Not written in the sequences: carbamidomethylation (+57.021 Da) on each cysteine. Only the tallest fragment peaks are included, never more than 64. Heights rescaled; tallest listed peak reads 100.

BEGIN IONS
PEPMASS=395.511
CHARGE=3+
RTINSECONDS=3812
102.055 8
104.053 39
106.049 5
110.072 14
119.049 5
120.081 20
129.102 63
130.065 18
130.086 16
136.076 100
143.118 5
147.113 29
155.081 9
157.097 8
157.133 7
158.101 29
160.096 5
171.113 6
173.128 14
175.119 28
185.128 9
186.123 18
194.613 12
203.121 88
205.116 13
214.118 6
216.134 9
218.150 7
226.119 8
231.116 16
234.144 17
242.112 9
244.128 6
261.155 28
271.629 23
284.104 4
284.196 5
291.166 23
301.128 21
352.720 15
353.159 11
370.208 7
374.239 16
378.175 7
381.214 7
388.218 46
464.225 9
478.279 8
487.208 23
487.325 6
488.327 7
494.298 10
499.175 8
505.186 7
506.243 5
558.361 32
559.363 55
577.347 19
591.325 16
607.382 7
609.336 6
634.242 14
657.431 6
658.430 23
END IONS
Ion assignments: 147.113 [y1 +K] | 234.144 [y2 +S] | 291.166 [y3 +G] | 388.218 [y4 +P] | 194.613 [y4^2] | 301.128 [b2 +YH] | 487.208 [b3 +W] | 634.242 [b4 +M[Oxidation]] | 129.102 [y1-18] | 130.086 [y1-17] | 216.134 [y2-18] | 370.208 [y4-18] | 242.112 [PGS internal] | 104.053 [Imm-M] | 110.072 [Imm-H] | 136.076 [Imm-Y]
Proposed peptides:
1) YHWM[Oxidation]YPGSK [99%]
PTMs: oxidation on M4 | Chemical formula: C56H73N13O14S | Matched intensity: 39% | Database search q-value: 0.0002 | Protein match: Neuronal membrane glycoprotein M6-b (Gpm6b, P35803) | Position in protein: 32-40 | Taxon: Mus musculus | Order not fixed by the main ion series: Y1-H2
Likely also present: MVALLNK [z=2] - 231.116 [b2] | 261.155 [y2] | 374.239 [y3] | 487.325 [y4] | 558.361 [y5] | 657.431 [y6]

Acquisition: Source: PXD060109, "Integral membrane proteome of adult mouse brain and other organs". Source species: Mus musculus. Experimental condition: genotype: wild type; material: forebrain; extract: integral membrane fraction (carbonate-extracted); time: adult. Cleaved with trypsin.